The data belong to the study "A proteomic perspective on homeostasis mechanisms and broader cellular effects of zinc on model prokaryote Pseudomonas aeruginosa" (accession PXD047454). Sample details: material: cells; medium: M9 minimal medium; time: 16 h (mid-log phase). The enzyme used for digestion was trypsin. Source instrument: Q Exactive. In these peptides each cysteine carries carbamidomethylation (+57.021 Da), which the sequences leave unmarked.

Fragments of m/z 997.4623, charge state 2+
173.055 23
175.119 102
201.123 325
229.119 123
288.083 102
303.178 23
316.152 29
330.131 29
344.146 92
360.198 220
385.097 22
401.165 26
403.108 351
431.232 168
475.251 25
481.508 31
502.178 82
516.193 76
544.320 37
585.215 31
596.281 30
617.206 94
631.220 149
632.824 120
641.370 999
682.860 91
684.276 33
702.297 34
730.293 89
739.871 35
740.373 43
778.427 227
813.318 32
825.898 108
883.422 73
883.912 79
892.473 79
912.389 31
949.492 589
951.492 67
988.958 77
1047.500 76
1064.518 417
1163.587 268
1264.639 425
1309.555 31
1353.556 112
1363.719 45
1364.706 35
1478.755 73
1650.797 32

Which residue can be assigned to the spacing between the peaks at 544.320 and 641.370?
With a residue mass of 97.053, proline (P) matches the gap of 97.050.

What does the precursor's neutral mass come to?
In daltons, 1992.910, from (m/z − 1.00728) × 2.

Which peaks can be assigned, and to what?
mz,ion
173.055,DG internal
175.119,y1
201.123,a2
229.119,b2
288.083,DGD internal
303.178,y2
316.152,a3
330.131,DDV internal
344.146,b3
360.198,y3
401.165,b4
403.108,DGDD internal
431.232,y4
475.251,y9 2+
516.193,b5
544.320,y5
631.220,b6
632.824,y12 2+
641.370,y6
702.297,a7
730.293,b7
739.871,y14 2+
740.373,y14 2+ iso1
778.427,y7
813.318,b8-H2O
825.898,y16 2+
892.473,y8
912.389,b9-H2O
949.492,y9
988.958,parent-NH3 2+
1047.500,y10-NH3
1064.518,y10
1163.587,y11
1264.639,y12
1353.556,b13
1363.719,y13
1650.797,y16

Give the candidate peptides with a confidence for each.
{"DIDGDDVTVDGNHPLAGQR": "very strong, 99%"}

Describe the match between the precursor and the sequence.
That is an error of -1.8 ppm, since the calculated m/z is 997.4641.

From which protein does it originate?
Peptidyl-prolyl cis-trans isomerase (slyD, Q9I5A3), residues 112 to 130.

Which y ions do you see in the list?
y1, y2, y3, y4, y5, y6, y7, y8, y9, y10, y11, y12, y13, y14 and y16.